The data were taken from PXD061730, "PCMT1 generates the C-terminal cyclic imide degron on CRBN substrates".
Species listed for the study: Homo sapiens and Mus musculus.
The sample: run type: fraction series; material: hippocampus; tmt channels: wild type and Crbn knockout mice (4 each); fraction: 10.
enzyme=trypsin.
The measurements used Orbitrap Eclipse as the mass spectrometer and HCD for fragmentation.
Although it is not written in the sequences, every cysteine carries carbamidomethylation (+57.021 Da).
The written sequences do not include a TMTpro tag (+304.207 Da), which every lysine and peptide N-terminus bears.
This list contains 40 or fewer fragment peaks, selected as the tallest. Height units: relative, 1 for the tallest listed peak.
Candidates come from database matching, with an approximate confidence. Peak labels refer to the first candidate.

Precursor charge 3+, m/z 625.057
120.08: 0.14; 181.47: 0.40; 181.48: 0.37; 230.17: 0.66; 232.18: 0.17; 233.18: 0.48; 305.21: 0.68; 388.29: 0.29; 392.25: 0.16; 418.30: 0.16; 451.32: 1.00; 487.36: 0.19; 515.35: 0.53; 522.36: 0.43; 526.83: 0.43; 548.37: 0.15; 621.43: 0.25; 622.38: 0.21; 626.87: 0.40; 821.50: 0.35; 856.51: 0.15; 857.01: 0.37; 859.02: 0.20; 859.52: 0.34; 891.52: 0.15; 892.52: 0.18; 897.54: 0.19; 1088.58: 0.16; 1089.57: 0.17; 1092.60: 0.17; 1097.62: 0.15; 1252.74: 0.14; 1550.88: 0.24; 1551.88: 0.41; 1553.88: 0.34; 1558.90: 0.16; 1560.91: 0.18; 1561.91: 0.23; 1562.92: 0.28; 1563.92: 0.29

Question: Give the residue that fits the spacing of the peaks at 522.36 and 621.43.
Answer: The residue matching the gap of 99.07 is valine (V), residue mass 99.07.

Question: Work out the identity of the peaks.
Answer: 451.32 y1, 305.21 whole tag, 522.36 y2, 526.83 b4 2+, 626.87 b6 2+, 821.50 y5, 621.43 y3, 392.25 b1, 1252.74 b6

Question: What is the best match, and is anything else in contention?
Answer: SKLDAEVAK
Certainty: 99%

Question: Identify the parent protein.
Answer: Catenin alpha-2 (CTNNA2, P26232, Homo sapiens), residues 695 to 703 (other genes whose proteins hold it: 1).